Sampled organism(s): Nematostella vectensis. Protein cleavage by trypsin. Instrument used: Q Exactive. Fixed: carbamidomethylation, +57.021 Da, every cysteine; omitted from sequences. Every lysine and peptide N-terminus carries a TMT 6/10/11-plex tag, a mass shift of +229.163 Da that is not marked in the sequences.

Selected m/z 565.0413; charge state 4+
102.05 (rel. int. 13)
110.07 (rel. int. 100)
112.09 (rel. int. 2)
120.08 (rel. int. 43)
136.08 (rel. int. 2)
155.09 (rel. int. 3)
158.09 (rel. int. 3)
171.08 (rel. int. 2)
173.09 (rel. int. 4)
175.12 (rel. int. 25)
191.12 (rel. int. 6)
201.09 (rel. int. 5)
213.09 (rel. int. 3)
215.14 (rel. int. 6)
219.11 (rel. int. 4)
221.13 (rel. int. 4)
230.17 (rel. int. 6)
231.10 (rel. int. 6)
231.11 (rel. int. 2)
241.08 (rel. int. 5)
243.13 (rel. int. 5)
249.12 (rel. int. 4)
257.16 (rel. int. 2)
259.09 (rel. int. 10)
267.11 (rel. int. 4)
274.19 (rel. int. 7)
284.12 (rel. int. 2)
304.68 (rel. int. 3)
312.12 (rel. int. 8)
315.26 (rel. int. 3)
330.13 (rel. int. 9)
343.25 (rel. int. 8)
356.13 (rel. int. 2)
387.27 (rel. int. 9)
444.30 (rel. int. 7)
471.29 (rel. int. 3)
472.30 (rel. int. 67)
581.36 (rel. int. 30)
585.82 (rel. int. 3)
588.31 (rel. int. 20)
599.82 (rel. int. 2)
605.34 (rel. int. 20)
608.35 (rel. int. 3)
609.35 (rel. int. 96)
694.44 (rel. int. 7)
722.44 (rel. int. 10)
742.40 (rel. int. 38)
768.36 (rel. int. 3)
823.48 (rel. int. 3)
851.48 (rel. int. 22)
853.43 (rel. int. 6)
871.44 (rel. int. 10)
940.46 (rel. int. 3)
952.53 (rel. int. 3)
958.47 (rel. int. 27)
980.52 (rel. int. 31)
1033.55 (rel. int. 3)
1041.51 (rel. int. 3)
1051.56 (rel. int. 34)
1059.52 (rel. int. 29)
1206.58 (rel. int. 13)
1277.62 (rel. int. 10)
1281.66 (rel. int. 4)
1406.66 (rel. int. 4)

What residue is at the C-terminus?
Arginine (R).

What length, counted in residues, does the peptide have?
16 residues.

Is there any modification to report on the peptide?
Yes. On the peptide: dioxidation on W13.

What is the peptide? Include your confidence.
LEHIEEAFTSEHW(diox)LVR [probable]

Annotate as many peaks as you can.
102.05 -> imm. E, 110.07 -> imm. H, 112.09 -> imm. R-NH3, 120.08 -> imm. F, 158.09 -> y1-NH3, 173.09 -> internal EA-CO, 175.12 -> y1, 191.12 -> internal AF-CO, 201.09 -> internal EA, 215.14 -> internal IE-CO, 219.11 -> internal AF, 221.13 -> internal FT-CO, 230.17 -> cleaved tag, 231.10 -> internal EE-CO, 231.11 -> internal FT-H2O, 241.08 -> internal EE-H2O, 243.13 -> internal IE, 249.12 -> internal FT, 257.16 -> y2-NH3, 259.09 -> internal EE, 267.11 -> internal EH, 274.19 -> y2, 312.12 -> internal EEA-H2O, 315.26 -> a1, 330.13 -> internal EEA, 343.25 -> b1, 356.13 -> internal HW(diox), 387.27 -> y3, 444.30 -> a2, 472.30 -> b2, 581.36 -> a3, 588.31 -> y4-NH3, 599.82 -> b8²⁺, 605.34 -> y4, 609.35 -> b3, 694.44 -> a4, 722.44 -> b4, 742.40 -> y5, 768.36 -> y12²⁺, 823.48 -> a5, 851.48 -> b5, 853.43 -> y6-H2O, 871.44 -> y6, 940.46 -> y7-H2O, 952.53 -> a6, 958.47 -> y7, 980.52 -> b6, 1033.55 -> b7-H2O, 1041.51 -> y8-H2O, 1051.56 -> b7, 1059.52 -> y8, 1206.58 -> y9, 1277.62 -> y10, 1281.66 -> b9-H2O, 1406.66 -> y11

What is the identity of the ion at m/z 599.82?
m/z 599.82 is labelled b8²⁺, which refers to the first 8 residues (LEHIEEAF), charge 2+.